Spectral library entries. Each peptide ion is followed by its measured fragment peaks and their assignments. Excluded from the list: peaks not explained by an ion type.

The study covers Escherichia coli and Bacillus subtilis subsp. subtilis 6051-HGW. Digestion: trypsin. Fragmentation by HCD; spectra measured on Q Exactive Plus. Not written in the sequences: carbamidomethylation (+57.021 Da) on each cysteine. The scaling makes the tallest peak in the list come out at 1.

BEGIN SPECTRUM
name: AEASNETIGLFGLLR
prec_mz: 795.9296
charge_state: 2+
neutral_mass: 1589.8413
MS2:
120.081   0.182 immonium F
159.076   0.041 int AS
173.092   0.121 a2+
175.118   0.151 y1+
199.180   0.123 int LL-CO
201.087   0.384 b2+
227.175   0.156 int LL
244.092   0.057 int NE
272.123   0.093 b3+
288.203   0.139 y2+
458.308   0.227 y4+
605.378   0.245 y5+
718.460   0.112 y6+
775.482   1.000 y7+
798.368   0.033 b8-H2O+
888.567   0.323 y8+
989.615   0.505 y9+
1118.657   0.244 y10+
1232.700   0.156 y11+
1319.740   0.169 y12+
1390.779   0.054 y13+
END SPECTRUM
Match confidence: 0.99

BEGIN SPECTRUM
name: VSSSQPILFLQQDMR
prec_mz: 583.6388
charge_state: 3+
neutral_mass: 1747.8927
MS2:
159.111   0.130 a2+
183.149   0.618 int PI-CO
211.143   0.180 int PI
306.159   1.000 y2+
489.228   0.122 b5+
549.249   0.211 y4+
677.305   0.312 y5+
699.370   0.195 b7+
790.388   0.243 y6+
937.451   0.602 y7+
1050.542   0.281 y8+
END SPECTRUM
Match confidence: 0.99

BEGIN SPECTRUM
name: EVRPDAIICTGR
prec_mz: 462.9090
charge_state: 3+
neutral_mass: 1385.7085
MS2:
133.043   0.046 immonium C(cam)
158.092   0.029 y1-NH3+
175.119   0.306 y1+
201.123   0.078 a2+
232.140   0.167 y2+
303.654   0.127 y5++
315.176   0.024 y3-H2O+
316.162   0.025 y3-NH3+
333.184   0.226 y3+
385.219   0.032 b3+
476.191   0.050 y4-NH3+
493.218   1.000 y4+
579.289   0.189 b5-H2O+
597.302   0.308 b5+
606.302   0.713 y5+
650.323   0.346 b6-H2O+
668.335   0.646 b6+
753.422   0.155 a7+
763.410   0.149 b7-H2O+
781.420   0.582 b7+
END SPECTRUM
Match confidence: 0.99

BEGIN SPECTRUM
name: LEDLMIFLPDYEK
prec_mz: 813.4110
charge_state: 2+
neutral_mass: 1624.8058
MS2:
120.080   0.099 immonium F
147.113   0.084 y1+
215.139   0.195 a2+
229.119   0.139 int DL
243.133   0.384 b2+
358.161   0.795 b3+
439.218   0.150 y3+
651.300   1.000 y5+
764.385   0.377 y6+
911.448   0.665 y7+
1024.538   0.426 y8+
1155.572   0.425 y9+
1383.672   0.141 y11+
END SPECTRUM
Match confidence: 0.99